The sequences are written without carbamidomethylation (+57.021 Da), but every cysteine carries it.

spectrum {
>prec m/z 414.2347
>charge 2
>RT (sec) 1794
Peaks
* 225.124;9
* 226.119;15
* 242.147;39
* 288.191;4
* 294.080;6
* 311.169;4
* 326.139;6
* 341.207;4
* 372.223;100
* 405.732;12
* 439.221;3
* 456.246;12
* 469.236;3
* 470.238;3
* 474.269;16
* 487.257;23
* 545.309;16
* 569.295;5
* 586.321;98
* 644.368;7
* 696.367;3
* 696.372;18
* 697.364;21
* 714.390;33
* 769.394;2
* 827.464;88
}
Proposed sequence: LQVDPQK (confidence 50%); else IQVDPQK (confidence 50%)
Neutral mass: 826.455 Da
What each peak is under the best match: 225.124 is b_2-17; 226.119 is internal PQ; 242.147 is b_2; 372.223 is y_3; 439.221 is b_4-17; 456.246 is b_4; 469.236 is y_4-18; 487.257 is y_4; 569.295 is y_5-17; 586.321 is y_5; 696.367 is y_6-18; 697.364 is y_6-17; 714.390 is y_6; 827.464 is p

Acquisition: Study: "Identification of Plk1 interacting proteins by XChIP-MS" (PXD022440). organism=Xenopus laevis. The study asks which chromatin-bound and nuclear proteins interact with Polo-like kinase 1 during unperturbed DNA replication in Xenopus egg extracts. Sperm nuclei replicated in extract for 15 or 60 minutes were cross-linked, their chromatin was sheared, and it was immunoprecipitated with anti-Plk1 or pre-immune control serum before shotgun proteomics. Experimental condition: material: chromatin immunoprecipitate from sperm nuclei replicated in egg extract; extract: formaldehyde cross-linked chromatin immunoprecipitation, in-gel tryptic digest. The digestion used trypsin. Acquired on TripleTOF 4600.